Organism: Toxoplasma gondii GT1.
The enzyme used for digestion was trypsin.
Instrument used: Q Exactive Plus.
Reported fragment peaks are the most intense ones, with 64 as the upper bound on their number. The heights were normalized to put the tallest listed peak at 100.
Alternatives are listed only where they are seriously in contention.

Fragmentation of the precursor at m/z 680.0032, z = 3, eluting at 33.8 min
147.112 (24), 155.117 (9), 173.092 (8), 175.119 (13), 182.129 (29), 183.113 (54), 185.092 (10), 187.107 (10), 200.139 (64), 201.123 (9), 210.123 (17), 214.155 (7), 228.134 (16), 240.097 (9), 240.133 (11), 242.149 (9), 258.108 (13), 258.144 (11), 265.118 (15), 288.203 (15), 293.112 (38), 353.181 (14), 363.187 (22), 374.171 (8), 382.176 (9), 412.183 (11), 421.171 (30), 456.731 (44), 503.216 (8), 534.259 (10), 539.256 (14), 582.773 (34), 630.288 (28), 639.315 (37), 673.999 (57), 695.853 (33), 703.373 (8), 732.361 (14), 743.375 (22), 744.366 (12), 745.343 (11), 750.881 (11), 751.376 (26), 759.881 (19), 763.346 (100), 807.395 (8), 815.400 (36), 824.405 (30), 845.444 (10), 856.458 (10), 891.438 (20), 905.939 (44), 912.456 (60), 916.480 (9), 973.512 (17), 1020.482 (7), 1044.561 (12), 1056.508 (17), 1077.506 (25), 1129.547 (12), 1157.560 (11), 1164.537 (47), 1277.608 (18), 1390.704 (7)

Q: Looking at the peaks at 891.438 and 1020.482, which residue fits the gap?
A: They sit 129.044 apart, and that matches glutamate (E) (residue mass 129.043).

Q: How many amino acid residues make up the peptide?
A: 18 amino acid residues.

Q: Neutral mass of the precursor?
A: That works out to 2036.988 Da: (m/z − 1.00728) × 3.

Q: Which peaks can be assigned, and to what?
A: 147.112: y1 +K, 363.187: y3 +SE, 763.346: y7, 382.176: y7(2+), 891.438: y8 +K, 1020.482: y9 +E, 1077.506: y10 +G, 539.256: y10(2+), 1164.537: y11 +S, 582.773: y11(2+), 1277.608: y12 +L, 639.315: y12(2+), 1390.704: y13 +L, 695.853: y13(2+), 759.881: y14(2+) +Q, 824.405: y15(2+) +E, 905.939: y16(2+) +Y, 228.134: b2 +QV, 258.144: y2-H2O, 173.092: y3-H2O(2+), 750.881: y14-H2O(2+), 751.376: y14-NH3(2+), 815.400: y15-H2O(2+), 210.123: b2-H2O, 374.171: b3-NH3, 503.216: b4-NH3, 630.288: b5-H2O, 743.375: b6-H2O, 856.458: b7-H2O, 1129.547: b10-H2O, 200.139: a2, 673.999: prec-H2O(3+), 183.113: int(LS-H2O), 185.092: int(PS), 201.123: int(LS), 214.155: int(QL-CO), 240.097: int(EQ-H2O), 242.149: int(QL), 258.108: int(EQ), 265.118: int(YE-CO), 293.112: int(YE), 421.171: int(YEQ), 534.259: int(YEQL)

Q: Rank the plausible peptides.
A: QVYEQLLSGEKPSSESEK (confidence 99%)

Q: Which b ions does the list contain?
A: b2.

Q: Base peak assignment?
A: m/z 763.346 corresponds to y7, i.e. the last 7 residues (PSSESEK), charge 1+.

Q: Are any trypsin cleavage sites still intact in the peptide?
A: Zero.

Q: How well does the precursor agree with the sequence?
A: By calculation the m/z is 680.0040, which means an error of -1.2 ppm.